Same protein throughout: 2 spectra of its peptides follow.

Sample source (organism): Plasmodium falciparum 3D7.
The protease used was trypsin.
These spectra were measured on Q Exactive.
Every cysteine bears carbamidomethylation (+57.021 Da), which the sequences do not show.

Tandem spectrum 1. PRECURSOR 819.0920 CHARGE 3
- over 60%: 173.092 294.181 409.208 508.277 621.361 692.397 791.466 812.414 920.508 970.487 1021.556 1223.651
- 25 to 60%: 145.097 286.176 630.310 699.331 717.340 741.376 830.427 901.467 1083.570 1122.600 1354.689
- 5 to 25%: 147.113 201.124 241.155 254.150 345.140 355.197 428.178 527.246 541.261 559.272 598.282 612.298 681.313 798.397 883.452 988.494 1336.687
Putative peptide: TAISDAASIASLMTTTEVAIVDFK
Match confidence: 0.99
Explained peaks:
m/z 145.097: a2
m/z 147.113: y1
m/z 173.092: b2
m/z 201.124: internal IS
m/z 286.176: b3
m/z 294.181: y2
m/z 345.140: internal SDAA
m/z 355.197: b4-18
m/z 409.208: y3
m/z 508.277: y4
m/z 541.261: b6-18
m/z 559.272: b6
m/z 612.298: b7-18
m/z 621.361: y5
m/z 630.310: b7
m/z 692.397: y6
m/z 699.331: b8-18
m/z 717.340: b8
m/z 791.466: y7
m/z 812.414: b9-18
m/z 830.427: b9
m/z 883.452: b10-18
m/z 901.467: b10
m/z 920.508: y8
m/z 970.487: b11-18
m/z 988.494: b11
m/z 1021.556: y9
m/z 1083.570: b12-18
m/z 1122.600: y10
m/z 1223.651: y11
m/z 1336.687: y12-18
m/z 1354.689: y12

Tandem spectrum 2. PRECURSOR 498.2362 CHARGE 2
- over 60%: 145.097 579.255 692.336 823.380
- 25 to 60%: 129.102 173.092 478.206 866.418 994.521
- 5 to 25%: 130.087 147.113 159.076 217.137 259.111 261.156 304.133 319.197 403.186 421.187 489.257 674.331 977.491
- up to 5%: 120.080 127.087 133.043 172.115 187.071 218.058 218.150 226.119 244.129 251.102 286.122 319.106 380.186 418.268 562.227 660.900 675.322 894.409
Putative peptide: TAMLTGCNK
Match confidence: 0.99
Explained peaks:
m/z 129.102: y1-18
m/z 130.087: y1-17
m/z 133.043: imm(C(cam))
m/z 145.097: a2
m/z 147.113: y1
m/z 159.076: internal TG
m/z 173.092: b2
m/z 218.058: internal GC
m/z 244.129: y2-17
m/z 261.156: y2
m/z 286.122: b3-18
m/z 304.133: b3
m/z 319.106: internal TGC
m/z 403.186: y7-18^2
m/z 421.187: y3
m/z 478.206: y4
m/z 562.227: y5-17
m/z 579.255: y5
m/z 674.331: y6-18
m/z 692.336: y6
m/z 823.380: y7
m/z 894.409: y8

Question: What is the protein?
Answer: Heat shock protein 60 (PF3D7_1015600, Q8IJN9).

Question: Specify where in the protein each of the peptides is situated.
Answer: TAMLTGCNK (43-51), TAISDAASIASLMTTTEVAIVDFK (533-556).

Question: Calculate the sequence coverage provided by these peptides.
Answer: The peptides cover 33 of the 580 residues, i.e. 6%.